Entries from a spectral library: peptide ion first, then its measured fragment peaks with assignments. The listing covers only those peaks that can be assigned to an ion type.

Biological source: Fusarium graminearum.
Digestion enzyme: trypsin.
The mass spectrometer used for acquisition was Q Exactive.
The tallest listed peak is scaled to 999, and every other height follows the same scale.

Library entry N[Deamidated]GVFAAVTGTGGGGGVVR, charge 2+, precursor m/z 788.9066
120.081 ... 78 = imm. F,
171.113 ... 31 = int. AV,
175.119 ... 100 = y1,
219.113 ... 76 = int. FA,
244.130 ... 103 = a3,
247.145 ... 31 = int. VF,
272.125 ... 199 = b3,
290.151 ... 101 = int. FAA,
389.220 ... 35 = int. VFAA,
391.202 ... 70 = a4,
419.193 ... 62 = b4,
462.239 ... 109 = a5,
472.223 ... 48 = b5-18,
490.228 ... 121 = b5,
533.273 ... 83 = a6,
543.256 ... 79 = b6-18,
561.268 ... 180 = b6,
601.344 ... 70 = y7,
642.320 ... 33 = b7-18,
658.368 ... 168 = y8,
660.338 ... 44 = b7,
743.375 ... 38 = b8-18,
759.414 ... 130 = y9,
798.423 ... 37 = y10-18,
816.434 ... 565 = y10,
899.474 ... 48 = y11-18,
900.465 ... 38 = y11-17,
917.483 ... 999 = y11,
1016.552 ... 480 = y12,
1069.572 ... 41 = y13-18,
1087.589 ... 450 = y13,
1158.630 ... 279 = y14,
1305.701 ... 73 = y15
Probability correct: 99%

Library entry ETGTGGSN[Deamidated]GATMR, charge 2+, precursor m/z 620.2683
175.120 ... 238 = y1,
203.103 ... 222 = a2,
213.087 ... 211 = b2-18,
231.098 ... 150 = b2,
270.109 ... 86 = b3-18,
306.162 ... 95 = y2,
371.157 ... 215 = b4-18,
407.208 ... 97 = y3,
467.706 ... 88 = y10-18^2,
478.247 ... 78 = y4,
496.218 ... 123 = y11-18^2,
535.267 ... 693 = y5,
650.294 ... 557 = y6,
776.333 ... 80 = y8-18,
794.349 ... 472 = y8,
833.352 ... 107 = y9-18,
851.370 ... 999 = y9,
952.411 ... 104 = y10,
1009.440 ... 362 = y11
Probability correct: 99%

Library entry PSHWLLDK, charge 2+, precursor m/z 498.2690
70.066 ... 893 = imm. P,
84.082 ... 583 = imm. K-17,
86.097 ... 999 = imm. L/I,
88.040 ... 102 = imm. D,
110.072 ... 472 = imm. H,
129.103 ... 710 = y1-18,
130.087 ... 292 = y1-17,
147.113 ... 441 = y1,
157.098 ... 131 = a2,
159.092 ... 98 = imm. W,
185.092 ... 69 = b2,
225.099 ... 88 = int. SH,
244.130 ... 94 = y2-18,
262.139 ... 179 = y2,
272.176 ... 63 = int. WL-28,
300.171 ... 86 = int. WL,
304.141 ... 87 = b3-18,
322.152 ... 85 = b3,
375.225 ... 148 = y3,
406.227 ... 229 = y6^2,
411.176 ... 52 = int. SHW,
449.742 ... 99 = y7^2,
480.234 ... 47 = a4,
488.309 ... 99 = y4,
508.230 ... 68 = b4,
524.265 ... 67 = int. SHWL,
621.318 ... 60 = b5,
674.391 ... 199 = y5,
811.457 ... 83 = y6,
898.481 ... 89 = y7
Probability correct: 99%

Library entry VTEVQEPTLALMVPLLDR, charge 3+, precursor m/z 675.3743
173.129 ... 36 = a2,
175.120 ... 175 = y1,
183.113 ... 65 = b2-18,
183.149 ... 41 = int. PL-28,
185.130 ... 23 = int. LA,
201.124 ... 53 = b2,
211.145 ... 54 = int. PL,
217.136 ... 25 = int. LM-28,
245.133 ... 34 = int. LM,
273.121 ... 24 = y2-17,
290.145 ... 22 = y2,
307.188 ... 178 = y5^2,
312.156 ... 76 = b3-18,
316.168 ... 24 = int. ALM,
324.229 ... 42 = int. PLL,
330.166 ... 88 = b3,
357.178 ... 34 = int. EVQ,
383.230 ... 29 = int. PTLA,
386.203 ... 25 = y3-17,
403.229 ... 57 = y3,
429.235 ... 21 = b4,
439.256 ... 32 = int. PLLD,
496.314 ... 21 = int. PTLAL,
516.315 ... 38 = y4,
557.296 ... 25 = b5,
596.339 ... 65 = y5-17,
613.368 ... 999 = y5,
668.327 ... 27 = b6-18,
686.337 ... 113 = b6,
712.438 ... 283 = y6,
843.477 ... 340 = y7,
866.423 ... 107 = b8-18,
884.433 ... 90 = b8,
956.564 ... 149 = y8,
979.519 ... 29 = b9-18,
997.523 ... 49 = b9,
1027.600 ... 87 = y9,
1050.541 ... 26 = b10-18,
1068.559 ... 120 = b10,
1181.651 ... 44 = b11
Probability correct: 99%